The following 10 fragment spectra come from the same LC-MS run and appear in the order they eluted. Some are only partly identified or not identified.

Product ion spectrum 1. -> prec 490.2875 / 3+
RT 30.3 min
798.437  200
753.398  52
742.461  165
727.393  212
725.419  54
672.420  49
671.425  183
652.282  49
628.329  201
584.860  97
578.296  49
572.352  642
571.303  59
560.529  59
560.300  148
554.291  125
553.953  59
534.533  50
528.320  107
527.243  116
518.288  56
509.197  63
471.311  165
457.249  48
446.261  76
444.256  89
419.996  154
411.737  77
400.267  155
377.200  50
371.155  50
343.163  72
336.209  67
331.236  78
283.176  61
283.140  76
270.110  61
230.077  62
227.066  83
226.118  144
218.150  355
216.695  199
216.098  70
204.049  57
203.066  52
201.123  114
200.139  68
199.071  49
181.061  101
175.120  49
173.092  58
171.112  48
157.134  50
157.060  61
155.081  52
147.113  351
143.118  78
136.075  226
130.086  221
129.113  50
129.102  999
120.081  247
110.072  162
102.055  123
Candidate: KAELEGVAVTAPRK, 99%
Modifications: none | Calculated mass: 1467.8409 Da | Mass error: -0.2 ppm | Intensity explained: 49% | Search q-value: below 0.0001 | Protein match: Coiled-coil domain-containing protein 9 (Ccdc9, Q8VC31)
Annotation: 147.113 [y1], 400.267 [y3], 471.311 [y4], 572.352 [y5], 671.425 [y6], 336.209 [y6^2], 742.461 [y7], 200.139 [b2], 571.303 [b5], 628.329 [b6], 727.393 [b7], 798.437 [b8], 129.102 [y1-18], 130.086 [y1-17], 725.419 [y7-17], 554.291 [b5-17], 102.055 [immonium E], 129.113 [immonium R]

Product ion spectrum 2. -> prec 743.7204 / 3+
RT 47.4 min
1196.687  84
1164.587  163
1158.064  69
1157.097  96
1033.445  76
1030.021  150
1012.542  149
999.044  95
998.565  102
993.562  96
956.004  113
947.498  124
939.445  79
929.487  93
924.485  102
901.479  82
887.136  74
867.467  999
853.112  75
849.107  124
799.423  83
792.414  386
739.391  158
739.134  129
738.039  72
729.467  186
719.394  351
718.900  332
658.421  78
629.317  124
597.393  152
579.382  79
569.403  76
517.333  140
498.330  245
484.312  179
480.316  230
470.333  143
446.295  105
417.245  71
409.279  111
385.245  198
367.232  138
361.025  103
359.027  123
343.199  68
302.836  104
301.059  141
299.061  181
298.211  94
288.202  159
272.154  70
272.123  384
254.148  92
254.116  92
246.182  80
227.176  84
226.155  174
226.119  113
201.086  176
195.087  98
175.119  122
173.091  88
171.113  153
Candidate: AVEEEDKMTPEQLAIKNVGK, 90%
Modifications: none | Calculated mass: 2228.1358 Da | Mass error: +1.6 ppm | Intensity explained: 9% | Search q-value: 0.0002 | Protein match: 26S proteasome non-ATPase regulatory subunit 14 (Psmd14, O35593)
Annotation: 417.245 [y4], 658.421 [y6], 729.467 [y7], 1196.687 [y11], 1030.021 [y18^2], 171.113 [b2], 1033.445 [b9], 738.039 [prec-17^3]

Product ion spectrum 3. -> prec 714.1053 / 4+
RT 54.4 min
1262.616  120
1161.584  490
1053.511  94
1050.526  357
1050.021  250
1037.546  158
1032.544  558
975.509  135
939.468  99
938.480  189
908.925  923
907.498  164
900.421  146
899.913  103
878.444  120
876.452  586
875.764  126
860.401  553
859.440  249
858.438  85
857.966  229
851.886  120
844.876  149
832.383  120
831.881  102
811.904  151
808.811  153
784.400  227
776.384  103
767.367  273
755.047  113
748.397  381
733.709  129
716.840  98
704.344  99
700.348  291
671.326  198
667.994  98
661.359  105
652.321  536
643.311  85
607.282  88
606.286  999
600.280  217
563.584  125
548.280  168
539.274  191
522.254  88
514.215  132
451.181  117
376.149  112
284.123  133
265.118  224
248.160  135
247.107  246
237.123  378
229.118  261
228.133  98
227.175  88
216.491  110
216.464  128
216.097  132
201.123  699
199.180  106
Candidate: ILLEDEAPGVPGETEPEPGYRGDREK, 90%
Modifications: none | Calculated mass: 2852.3828 Da | Mass error: +3.2 ppm | Intensity explained: 37% | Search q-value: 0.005 | Protein match: Chromodomain helicase DNA binding protein 3 (Chd3, B1AR17)
Annotation: 539.274 [y9^2], 652.321 [y11^2], 716.840 [y12^2], 767.367 [y13^2], 831.881 [y14^2], 860.401 [y15^2], 908.925 [y16^2], 606.286 [y16^3], 227.175 [b2], 784.400 [b7], 938.480 [b9], 1037.546 [b10], 643.311 [y11-18^2], 851.886 [y15-17^2], 899.913 [y16-18^2], 199.180 [a2], 284.123 [PGE internal], 514.215 [PGETE internal], 832.383 [y14^2+i], 900.421 [y16-18^2+i]

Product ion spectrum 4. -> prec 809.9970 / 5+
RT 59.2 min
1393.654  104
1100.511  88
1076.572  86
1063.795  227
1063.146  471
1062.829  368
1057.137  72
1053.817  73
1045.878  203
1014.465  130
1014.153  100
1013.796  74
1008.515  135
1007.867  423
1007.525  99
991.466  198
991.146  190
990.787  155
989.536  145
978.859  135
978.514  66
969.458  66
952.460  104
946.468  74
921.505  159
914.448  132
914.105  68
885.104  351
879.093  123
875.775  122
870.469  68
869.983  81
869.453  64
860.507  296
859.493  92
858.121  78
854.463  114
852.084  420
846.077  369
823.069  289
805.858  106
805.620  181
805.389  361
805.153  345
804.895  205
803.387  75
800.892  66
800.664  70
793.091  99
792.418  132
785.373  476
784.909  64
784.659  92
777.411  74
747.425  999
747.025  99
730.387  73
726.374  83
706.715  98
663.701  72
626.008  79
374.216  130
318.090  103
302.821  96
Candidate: RTGTIVEERVNRPGWNEEDDISVSDDSELPTSTTLK, 90%
Modifications: none | Calculated mass: 4044.9512 Da | Mass error: -0.6 ppm | Intensity explained: 41% | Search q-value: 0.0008 | Protein match: Myotubularin-related protein 13 (Sbf2, E9PXF8)
Annotation: 747.425 [y7], 374.216 [y7^2], 860.507 [y8], 989.536 [y9], 1076.572 [y10], 1393.654 [y13], 747.025 [b19^3], 785.373 [b20^3], 823.069 [b21^3], 852.084 [b22^3], 885.104 [b23^3], 914.105 [b24^3], 952.460 [b25^3], 990.787 [b26^3], 1062.829 [b28^3], 1100.511 [b29^3], 730.387 [y7-17], 869.453 [b8-17], 318.090 [SDD internal]

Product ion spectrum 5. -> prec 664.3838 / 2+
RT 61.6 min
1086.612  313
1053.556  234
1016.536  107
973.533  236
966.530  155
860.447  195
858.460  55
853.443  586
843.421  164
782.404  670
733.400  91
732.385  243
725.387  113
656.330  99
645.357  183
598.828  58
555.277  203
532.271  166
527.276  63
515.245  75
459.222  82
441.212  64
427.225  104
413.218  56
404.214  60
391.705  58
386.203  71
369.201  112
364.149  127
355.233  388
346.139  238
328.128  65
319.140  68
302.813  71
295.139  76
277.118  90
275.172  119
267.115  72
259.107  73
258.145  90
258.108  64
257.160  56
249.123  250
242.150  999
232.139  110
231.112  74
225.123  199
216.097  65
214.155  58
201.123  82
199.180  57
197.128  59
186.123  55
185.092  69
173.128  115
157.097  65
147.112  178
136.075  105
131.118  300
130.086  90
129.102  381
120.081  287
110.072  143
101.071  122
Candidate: LQLLQSLQEQK, 99%
Modifications: none | Calculated mass: 1326.7507 Da | Mass error: +1.8 ppm | Intensity explained: 44% | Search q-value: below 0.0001 | Protein match: Thyroid hormone receptor interactor 11 (Trip11, B2RY51)
Annotation: 147.112 [y1], 275.172 [y2], 404.214 [y3], 532.271 [y4], 645.357 [y5], 732.385 [y6], 860.447 [y7], 973.533 [y8], 1086.612 [y9], 242.150 [b2], 355.233 [b3], 129.102 [y1-18], 130.086 [y1-17], 257.160 [y2-18], 258.145 [y2-17], 386.203 [y3-18], 515.245 [y4-17], 843.421 [y7-17], 598.828 [y10-18^2], 225.123 [b2-17], 214.155 [a2], 101.071 [immonium Q]

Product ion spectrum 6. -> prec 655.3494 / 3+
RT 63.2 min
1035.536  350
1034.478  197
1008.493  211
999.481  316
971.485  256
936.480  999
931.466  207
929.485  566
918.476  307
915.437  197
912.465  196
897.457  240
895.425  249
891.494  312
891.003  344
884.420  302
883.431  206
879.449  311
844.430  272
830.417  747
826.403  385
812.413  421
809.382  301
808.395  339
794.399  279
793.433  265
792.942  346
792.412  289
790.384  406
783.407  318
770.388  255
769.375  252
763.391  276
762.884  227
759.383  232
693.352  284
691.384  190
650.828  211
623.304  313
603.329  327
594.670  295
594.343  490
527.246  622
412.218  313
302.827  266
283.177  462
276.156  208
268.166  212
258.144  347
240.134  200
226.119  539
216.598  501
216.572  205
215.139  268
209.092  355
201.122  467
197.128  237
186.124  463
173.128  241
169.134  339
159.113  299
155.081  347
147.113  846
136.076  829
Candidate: M[+15.9949]LHFLTAVVGSTCDVKVK, 90%
Modifications: oxidation on M1 | Calculated mass: 1963.0271 Da | Mass error: -0.4 ppm | Intensity explained: 28% | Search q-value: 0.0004 | Protein match: Ataxin-2-like protein (Atxn2l, Q7TQH0)
Annotation: 147.113 [y1], 691.384 [y6], 879.449 [y8], 936.480 [y9], 1035.536 [y10], 603.329 [y12^2], 759.383 [b6], 830.417 [b7], 929.485 [b8], 918.476 [y9-18], 197.128 [b2-64], 527.246 [b4-18], 812.413 [b7-18]

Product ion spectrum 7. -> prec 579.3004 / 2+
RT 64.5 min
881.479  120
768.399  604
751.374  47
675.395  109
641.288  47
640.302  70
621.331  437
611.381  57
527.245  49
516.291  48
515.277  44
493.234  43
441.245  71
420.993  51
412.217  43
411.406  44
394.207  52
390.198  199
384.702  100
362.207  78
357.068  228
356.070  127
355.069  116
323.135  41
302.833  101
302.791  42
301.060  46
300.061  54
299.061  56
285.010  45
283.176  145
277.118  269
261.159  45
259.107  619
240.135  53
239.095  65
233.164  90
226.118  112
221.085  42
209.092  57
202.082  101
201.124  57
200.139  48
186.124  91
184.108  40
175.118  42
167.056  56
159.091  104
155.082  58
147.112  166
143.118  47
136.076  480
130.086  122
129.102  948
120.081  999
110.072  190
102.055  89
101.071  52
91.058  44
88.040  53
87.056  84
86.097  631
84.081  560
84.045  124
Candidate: [+42.0106]-SFLFGSRSSK, 90%
Modifications: acetylation on the N-terminus | Calculated mass: 1156.5877 Da | Mass error: -1.2 ppm | Intensity explained: 63% | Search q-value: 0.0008 | Protein match: MOB kinase activator 1B (Mob1b, Q8BPB0)
Annotation: 147.112 [y1], 621.331 [y6], 768.399 [y7], 384.702 [y7^2], 881.479 [y8], 441.245 [y8^2], 277.118 [b2], 390.198 [b3], 129.102 [y1-18], 130.086 [y1-17], 751.374 [y7-17], 259.107 [b2-18], 102.055 [a1], 362.207 [a3], 233.164 [FL-28 internal], 261.159 [FL internal], 84.081 [immonium K-17], 86.097 [immonium L/I], 120.081 [immonium F]

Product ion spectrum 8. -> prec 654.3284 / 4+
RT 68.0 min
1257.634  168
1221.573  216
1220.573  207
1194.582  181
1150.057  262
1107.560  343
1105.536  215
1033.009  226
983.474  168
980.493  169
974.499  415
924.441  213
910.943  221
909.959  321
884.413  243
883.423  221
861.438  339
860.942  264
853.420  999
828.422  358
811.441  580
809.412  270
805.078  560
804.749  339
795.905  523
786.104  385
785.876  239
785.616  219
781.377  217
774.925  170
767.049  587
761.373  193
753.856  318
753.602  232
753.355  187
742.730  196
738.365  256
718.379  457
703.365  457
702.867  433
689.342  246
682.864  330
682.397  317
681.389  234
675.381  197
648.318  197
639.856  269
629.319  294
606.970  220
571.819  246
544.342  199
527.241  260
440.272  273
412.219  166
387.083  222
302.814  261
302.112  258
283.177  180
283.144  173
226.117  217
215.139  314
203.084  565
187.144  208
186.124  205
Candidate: MALSFVQRTFNVDMYEEIHRK, 99%
Modifications: none | Calculated mass: 2613.2832 Da | Mass error: +0.5 ppm | Intensity explained: 31% | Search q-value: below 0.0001 | Protein match: COP9 signalosome complex subunit 1 (Gps1, Q99LD4)
Annotation: 440.272 [y3], 682.397 [y5], 811.441 [y6], 974.499 [y7], 1105.536 [y8], 1220.573 [y9], 983.474 [y15^2], 1033.009 [y16^2], 1150.057 [y18^2], 767.049 [y18^3], 804.749 [y19^3], 828.422 [y20^3], 203.084 [b2], 910.943 [y14-17^2], 689.342 [b12-17^2], 805.078 [y19^3+i], 1221.573 [y9+i]

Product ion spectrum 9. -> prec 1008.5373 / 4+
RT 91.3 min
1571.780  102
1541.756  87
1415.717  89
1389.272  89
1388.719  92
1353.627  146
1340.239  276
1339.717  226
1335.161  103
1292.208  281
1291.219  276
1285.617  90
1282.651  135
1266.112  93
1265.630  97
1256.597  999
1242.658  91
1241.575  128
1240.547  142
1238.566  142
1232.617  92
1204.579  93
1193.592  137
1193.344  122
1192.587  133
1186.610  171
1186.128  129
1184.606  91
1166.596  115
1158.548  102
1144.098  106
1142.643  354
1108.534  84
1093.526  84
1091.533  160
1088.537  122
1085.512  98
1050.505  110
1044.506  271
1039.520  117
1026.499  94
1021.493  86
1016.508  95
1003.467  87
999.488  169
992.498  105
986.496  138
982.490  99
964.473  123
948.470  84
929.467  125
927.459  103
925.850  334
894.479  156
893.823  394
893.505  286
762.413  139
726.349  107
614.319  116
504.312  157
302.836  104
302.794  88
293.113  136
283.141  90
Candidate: EYTVRFTFPDPPPLSPPVLGLHGVTFGYEGQKPLFK, 60% or other, 40%
Annotation: 504.312 [y4], 1142.643 [y21^2], 1186.128 [y22^2], 1291.219 [y24^2], 1339.717 [y25^2], 893.505 [y25^3], 925.850 [y26^3], 293.113 [b2], 1044.506 [b8], 1256.597 [b10], 1353.627 [b11], 1026.499 [b8-18], 1238.566 [b10-18]

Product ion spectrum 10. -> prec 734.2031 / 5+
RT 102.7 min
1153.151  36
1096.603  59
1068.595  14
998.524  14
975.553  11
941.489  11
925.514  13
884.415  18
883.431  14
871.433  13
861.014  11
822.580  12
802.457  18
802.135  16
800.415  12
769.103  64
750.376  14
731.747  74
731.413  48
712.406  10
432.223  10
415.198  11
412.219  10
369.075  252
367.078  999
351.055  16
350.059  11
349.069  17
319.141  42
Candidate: NGFLLLSDSNTTVLGGEVEHLIDKWALQRSLLK, 60% or other, 40%
Annotation: 861.014 [y14^2], 712.406 [y18^3], 1096.603 [y19^2], 731.413 [y19^3], 1153.151 [y20^2], 769.103 [y20^3], 802.135 [y21^3], 319.141 [b3], 432.223 [b4], 415.198 [b4-17], 731.747 [y19^3+i]

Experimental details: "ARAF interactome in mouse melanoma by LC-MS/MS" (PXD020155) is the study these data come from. Species of origin: Mus musculus. The peptides result from digestion with trypsin. Tandem mass spectra were obtained on Q Exactive HF-X by means of HCD fragmentation.